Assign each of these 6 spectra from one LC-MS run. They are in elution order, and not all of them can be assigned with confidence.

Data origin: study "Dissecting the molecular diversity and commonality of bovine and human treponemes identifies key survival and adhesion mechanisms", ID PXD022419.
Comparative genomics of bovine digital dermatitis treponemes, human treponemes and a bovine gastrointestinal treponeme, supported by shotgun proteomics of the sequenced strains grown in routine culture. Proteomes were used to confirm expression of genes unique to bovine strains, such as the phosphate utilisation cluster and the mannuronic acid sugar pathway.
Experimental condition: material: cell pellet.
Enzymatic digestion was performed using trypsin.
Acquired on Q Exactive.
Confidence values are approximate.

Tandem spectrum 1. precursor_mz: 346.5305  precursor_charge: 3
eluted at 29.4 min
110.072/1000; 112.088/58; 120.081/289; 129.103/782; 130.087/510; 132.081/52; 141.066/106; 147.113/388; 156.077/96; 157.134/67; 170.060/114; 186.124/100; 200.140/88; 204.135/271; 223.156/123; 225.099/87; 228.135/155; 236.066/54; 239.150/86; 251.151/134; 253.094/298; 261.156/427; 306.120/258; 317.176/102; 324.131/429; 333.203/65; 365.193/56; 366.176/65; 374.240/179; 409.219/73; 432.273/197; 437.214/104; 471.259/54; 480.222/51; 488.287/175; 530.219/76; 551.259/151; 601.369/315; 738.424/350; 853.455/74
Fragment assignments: Imm-H (110.072); y(1)-H2O (129.103); y(1)-NH3 (130.087); y(1) (147.113); a(2) (157.134); y(2)-H2O (186.124); internal LN-CO (200.140); y(2) (204.135); internal HL-CO (223.156); internal DH-CO (225.099); internal LN (228.135); internal HL (251.151); internal DH (253.094); y(3) (261.156); internal ADH (324.131); internal HLN (365.193); internal DHL (366.176); y(4) (374.240); b(8)-NH3++ (409.219); b(4) (437.214); y(5)-NH3 (471.259); internal DHLN (480.222); y(5) (488.287); y(6) (601.369); y(7) (738.424); y(8) (853.455)
Sequence: IADHLNLGGK (confident, 99%)
Theoretical neutral mass: 1036.5665 Da; Precursor error: +3.0 ppm; Bonds covered: 8 of 9

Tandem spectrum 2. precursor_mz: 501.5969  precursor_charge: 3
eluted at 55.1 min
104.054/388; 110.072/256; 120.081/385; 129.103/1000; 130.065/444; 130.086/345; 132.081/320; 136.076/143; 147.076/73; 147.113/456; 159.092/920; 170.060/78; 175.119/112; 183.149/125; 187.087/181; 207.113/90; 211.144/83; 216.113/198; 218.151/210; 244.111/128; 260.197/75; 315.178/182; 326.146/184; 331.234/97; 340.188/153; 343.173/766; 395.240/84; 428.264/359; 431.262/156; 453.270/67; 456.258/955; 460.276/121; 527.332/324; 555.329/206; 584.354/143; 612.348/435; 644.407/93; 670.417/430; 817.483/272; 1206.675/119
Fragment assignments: Imm-M (104.054); Imm-H (110.072); y(1)-H2O (129.103); y(1)-NH3 (130.086); y(1) (147.113); y(2) (260.197); y(5)-NH3 (584.354)
Sequence: MSTHVQSMLDLIK (possible, 60%)
Looks chimeric with: RGELVGWSSSKFPIELAK (4+, m/z 501.78): y(2) (218.151); y(3) (331.234); b(3) (343.173); b(4) (456.258); y(4) (460.276); b(6) (612.348); y(6) (670.417); y(7) (817.483); y(11) (1206.675)

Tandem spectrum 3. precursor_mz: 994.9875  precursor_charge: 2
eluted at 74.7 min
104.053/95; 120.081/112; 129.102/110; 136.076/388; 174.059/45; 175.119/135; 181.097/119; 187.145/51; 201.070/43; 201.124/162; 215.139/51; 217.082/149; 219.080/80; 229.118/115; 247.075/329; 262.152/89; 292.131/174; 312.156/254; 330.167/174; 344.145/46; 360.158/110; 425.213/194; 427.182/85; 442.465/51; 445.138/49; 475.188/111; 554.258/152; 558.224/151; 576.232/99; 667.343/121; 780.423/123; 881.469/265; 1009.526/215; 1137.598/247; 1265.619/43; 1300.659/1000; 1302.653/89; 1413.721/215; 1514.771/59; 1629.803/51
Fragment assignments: Imm-M (104.053); Imm-Y (136.076); y(1) (175.119); internal TI-CO (187.145); internal DI-CO (201.124); internal TI (215.139); internal DT (217.082); a(2) (219.080); internal DI (229.118); b(2) (247.075); y(2) (262.152); internal YQ (292.131); internal IDT-H2O (312.156); internal IDT (330.167); internal DID (344.145); b(3) (360.158); y(3) (425.213); b(4) (475.188); y(4) (554.258); b(5)-H2O (558.224); b(5) (576.232); y(5) (667.343); y(6) (780.423); y(7) (881.469); y(8) (1009.526); y(9) (1137.598); y(10) (1300.659); y(11) (1413.721); y(12) (1514.771); y(13) (1629.803)
Sequence: MDIDTIYQQTILEYSR (confident, 99%)
Theoretical neutral mass: 1987.9561 Da; Precursor error: +2.2 ppm; Bonds covered: 14 of 15

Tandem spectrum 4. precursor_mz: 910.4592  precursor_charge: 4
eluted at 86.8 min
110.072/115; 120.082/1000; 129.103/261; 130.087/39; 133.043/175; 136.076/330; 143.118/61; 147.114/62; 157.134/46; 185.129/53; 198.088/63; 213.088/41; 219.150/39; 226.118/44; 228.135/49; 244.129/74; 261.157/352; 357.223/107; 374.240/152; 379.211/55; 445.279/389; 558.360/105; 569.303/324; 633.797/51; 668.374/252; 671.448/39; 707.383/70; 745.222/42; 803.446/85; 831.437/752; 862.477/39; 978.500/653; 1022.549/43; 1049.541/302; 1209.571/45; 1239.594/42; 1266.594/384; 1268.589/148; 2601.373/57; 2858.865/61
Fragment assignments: Imm-H (110.072); Imm-F (120.082); y(1)-H2O (129.103); y(1)-NH3 (130.087); Imm-C(cam) (133.043); Imm-Y (136.076); y(1) (147.114); internal AI-CO (157.134); internal AI (185.129); internal PD (213.088); internal IN (228.135); y(2)-NH3 (244.129); y(2) (261.157); b(3) (357.223); y(3) (374.240); internal IQH (379.211); y(4) (445.279); y(5) (558.360); b(5) (569.303); b(11)++ (633.797); b(6) (668.374); y(6) (671.448); a(7) (803.446); b(7) (831.437); b(8) (978.500); b(9) (1049.541); b(10) (1209.571); b(11) (1266.594)
Sequence: TVRPDVYFAC(+57.02)GISGAIQHLAGM(+15.99)EESDFIIAINK (probable, 90%)
Theoretical neutral mass: 3637.7909 Da; Precursor error: +4.6 ppm; Bonds covered: 14 of 32

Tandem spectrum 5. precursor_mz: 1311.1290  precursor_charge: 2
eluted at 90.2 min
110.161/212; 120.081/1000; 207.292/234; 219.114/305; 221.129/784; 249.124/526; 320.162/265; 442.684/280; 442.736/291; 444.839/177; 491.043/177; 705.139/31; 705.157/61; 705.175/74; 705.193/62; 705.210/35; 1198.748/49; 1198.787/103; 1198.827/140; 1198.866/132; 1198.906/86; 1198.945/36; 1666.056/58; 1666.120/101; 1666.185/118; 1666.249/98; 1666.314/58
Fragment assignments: Imm-F (120.081); internal FA (219.114); a(2) (221.129); b(2) (249.124); b(3) (320.162)
Sequence: TFAAFDFC(+57.02)PTILEAMGIQFNAEK (possible, 60%)

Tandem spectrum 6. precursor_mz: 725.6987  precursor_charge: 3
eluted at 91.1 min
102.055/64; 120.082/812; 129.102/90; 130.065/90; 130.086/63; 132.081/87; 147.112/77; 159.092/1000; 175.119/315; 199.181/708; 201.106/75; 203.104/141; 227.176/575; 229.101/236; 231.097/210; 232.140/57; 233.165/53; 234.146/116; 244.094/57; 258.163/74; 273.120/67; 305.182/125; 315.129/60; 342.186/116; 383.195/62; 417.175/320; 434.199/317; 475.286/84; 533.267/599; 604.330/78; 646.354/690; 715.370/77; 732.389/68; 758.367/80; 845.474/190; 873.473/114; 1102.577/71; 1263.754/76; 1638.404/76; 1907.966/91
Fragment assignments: Imm-E (102.055); Imm-W (159.092); y(1) (175.119); a(2) (203.104); b(2) (231.097); y(2)-NH3 (273.120); b(3) (417.175); y(4) (434.199); y(5) (533.267); y(6) (646.354); b(6) (758.367); y(8) (873.473)
Sequence: TEWVELVDSGWNILVGSDR (probable, 90%)
Theoretical neutral mass: 2174.0644 Da; Precursor error: +4.5 ppm; Bonds covered: 8 of 18
Looks chimeric with: ILIPMINEAAFILQEGIASK (3+, m/z 724.41): y(1) (147.112); b(2) (227.176); y(2) (234.146); y(3) (305.182); y(5) (475.286); y(6) (604.330); y(7) (732.389); y(8) (845.474)